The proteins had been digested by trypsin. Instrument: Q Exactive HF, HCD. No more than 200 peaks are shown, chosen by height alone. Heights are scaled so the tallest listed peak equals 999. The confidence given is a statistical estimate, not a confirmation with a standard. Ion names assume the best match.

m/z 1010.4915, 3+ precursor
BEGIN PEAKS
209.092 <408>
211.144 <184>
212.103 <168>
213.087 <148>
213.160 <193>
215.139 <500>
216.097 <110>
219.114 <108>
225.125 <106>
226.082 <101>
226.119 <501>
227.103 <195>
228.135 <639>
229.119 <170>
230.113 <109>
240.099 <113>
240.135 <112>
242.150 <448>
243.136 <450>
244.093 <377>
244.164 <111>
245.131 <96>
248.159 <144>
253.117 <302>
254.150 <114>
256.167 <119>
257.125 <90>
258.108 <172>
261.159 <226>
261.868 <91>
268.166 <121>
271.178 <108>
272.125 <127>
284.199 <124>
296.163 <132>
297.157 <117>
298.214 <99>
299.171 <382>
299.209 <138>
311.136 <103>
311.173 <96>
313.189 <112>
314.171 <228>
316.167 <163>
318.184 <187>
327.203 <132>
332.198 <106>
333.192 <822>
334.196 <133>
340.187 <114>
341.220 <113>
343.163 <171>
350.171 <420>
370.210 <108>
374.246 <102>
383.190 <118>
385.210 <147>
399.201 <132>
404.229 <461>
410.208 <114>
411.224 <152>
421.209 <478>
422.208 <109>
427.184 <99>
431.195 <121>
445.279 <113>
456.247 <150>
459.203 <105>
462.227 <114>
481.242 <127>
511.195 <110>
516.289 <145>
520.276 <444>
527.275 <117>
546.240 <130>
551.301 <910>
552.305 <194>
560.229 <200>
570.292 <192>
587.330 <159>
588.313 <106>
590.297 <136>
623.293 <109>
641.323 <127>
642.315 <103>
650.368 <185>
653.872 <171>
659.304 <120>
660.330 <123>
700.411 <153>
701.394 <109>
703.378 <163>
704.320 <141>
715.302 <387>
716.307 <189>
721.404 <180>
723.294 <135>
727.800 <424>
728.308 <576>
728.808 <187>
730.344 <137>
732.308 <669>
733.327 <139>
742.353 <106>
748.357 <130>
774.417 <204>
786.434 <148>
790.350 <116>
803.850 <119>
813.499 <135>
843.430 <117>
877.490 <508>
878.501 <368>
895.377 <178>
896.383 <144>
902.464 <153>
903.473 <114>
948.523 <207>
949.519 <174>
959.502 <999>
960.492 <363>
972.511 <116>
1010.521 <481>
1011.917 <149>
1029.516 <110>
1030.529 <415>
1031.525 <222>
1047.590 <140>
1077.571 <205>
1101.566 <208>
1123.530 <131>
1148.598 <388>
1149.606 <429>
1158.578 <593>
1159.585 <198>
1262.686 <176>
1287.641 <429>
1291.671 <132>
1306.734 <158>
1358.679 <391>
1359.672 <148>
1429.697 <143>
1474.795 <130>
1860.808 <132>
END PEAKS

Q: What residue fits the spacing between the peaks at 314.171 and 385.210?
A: Gap: 71.039 | Match: alanine (A) | Residue mass: 71.037

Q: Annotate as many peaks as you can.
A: internal AEG-H2O 240.099, internal AAN 257.125, internal AEG 258.108, internal EAA 272.125, b3-H2O 296.163, internal QAV 299.171, internal LQA 313.189, b3 314.171, y3-NH3 316.167, y3 333.192, y3 M+1 334.196, internal AVQA 370.210, b4 385.210, internal YGSI 421.209, b5 456.247, y4 462.227, b6 570.292, y5 590.297, b7 641.323, y6 703.378, y7 774.417, y8 902.464, y8 M+1 903.473, y9 959.502, p^3+ 1010.521, y10 1030.529, y10 M+1 1031.525, y11 1101.566, y12 1158.578, y12 M+1 1159.585, y13 1287.641, y14 1358.679, y14 M+1 1359.672, y15 1429.697

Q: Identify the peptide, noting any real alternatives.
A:
1. AIEAANAYGSILQAVQAAEGAAGQALQEASR (confidence 90%)

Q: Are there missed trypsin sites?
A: None.

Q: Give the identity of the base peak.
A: At m/z 959.502 the ion is y9, which denotes the last 9 residues (GQALQEASR), charge 1+.

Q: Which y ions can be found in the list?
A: y3, y4, y5, y6, y7, y8, y9, y10, y11, y12, y13, y14 and y15.

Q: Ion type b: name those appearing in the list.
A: b3, b4, b5, b6 and b7.